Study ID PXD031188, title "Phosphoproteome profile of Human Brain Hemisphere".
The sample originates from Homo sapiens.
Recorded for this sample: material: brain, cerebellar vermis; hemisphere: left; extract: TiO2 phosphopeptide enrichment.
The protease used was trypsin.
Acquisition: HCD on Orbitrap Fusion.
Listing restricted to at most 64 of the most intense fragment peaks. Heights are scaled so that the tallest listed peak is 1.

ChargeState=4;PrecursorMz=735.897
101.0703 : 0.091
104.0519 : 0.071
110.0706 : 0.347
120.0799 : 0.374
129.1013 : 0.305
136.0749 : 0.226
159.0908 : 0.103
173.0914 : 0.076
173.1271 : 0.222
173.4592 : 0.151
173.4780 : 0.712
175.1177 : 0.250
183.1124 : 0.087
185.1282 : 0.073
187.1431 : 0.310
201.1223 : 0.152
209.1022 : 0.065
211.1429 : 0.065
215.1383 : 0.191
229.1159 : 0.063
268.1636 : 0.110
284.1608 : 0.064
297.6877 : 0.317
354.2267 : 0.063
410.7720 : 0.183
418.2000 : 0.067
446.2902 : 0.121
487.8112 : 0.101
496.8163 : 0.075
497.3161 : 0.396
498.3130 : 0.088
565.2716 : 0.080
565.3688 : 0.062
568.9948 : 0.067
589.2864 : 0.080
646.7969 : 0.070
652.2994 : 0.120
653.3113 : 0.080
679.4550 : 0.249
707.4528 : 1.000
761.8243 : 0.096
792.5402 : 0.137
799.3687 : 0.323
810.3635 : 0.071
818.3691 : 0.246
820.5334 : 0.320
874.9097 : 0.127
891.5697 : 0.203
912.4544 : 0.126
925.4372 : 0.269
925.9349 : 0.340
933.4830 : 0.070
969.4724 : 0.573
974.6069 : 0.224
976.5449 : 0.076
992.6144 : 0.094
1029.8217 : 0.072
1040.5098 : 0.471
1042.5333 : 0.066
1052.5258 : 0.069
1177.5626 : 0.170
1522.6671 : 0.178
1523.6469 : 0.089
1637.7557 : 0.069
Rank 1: GRLVAPLLATVTILDDDHAGIFSFQDR (confidence 99%)
PTMs: none | Molecular formula: C132H210N36O40 | Share of listed intensity explained: 77% | Bond coverage: 20 of 26 | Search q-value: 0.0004 | Residues whose order the peaks leave open: G1-A5, Q25-D26
Peaks accounted for:
- 707.4528: b7
- 969.4724: y8
- 1040.5098: y9
- 497.3161: b5
- 120.0799: F immonium
- 110.0706: H immonium
- 925.9349: y16(2+) isotope
- 799.3687: y6
- 820.5334: b8
- 297.6877: b6(2+)
- 187.1431: TI-CO internal
- 925.4372: y16(2+)
- 175.1177: y1
- 679.4550: a7
- 818.3691: y14(2+)
- 974.6069: b10-H2O
- 173.1271: TV-CO internal
- 891.5697: b9
- 215.1383: TI internal
- 410.7720: b8(2+)
- 1177.5626: y10
- 201.1223: TV internal
- 792.5402: a8
- 874.9097: y15(2+)
- 912.4544: y7
- 446.2902: b9(2+)
- 652.2994: y5
- 268.1636: VAP internal
- 487.8112: b10-H2O(2+)
- 761.8243: y13(2+)
- 992.6144: b10
- 101.0703: Q immonium
- 183.1124: TV-H2O internal
- 589.2864: y10(2+)
- 565.2716: y4
- 173.0914: AT internal
- 496.8163: b10(2+)
- 185.1282: LA internal
- 646.7969: y11(2+)
- 418.2000: y3
- 209.1022: HA internal
- 211.1429: PL internal
- 229.1159: LD internal
- 354.2267: b7(2+)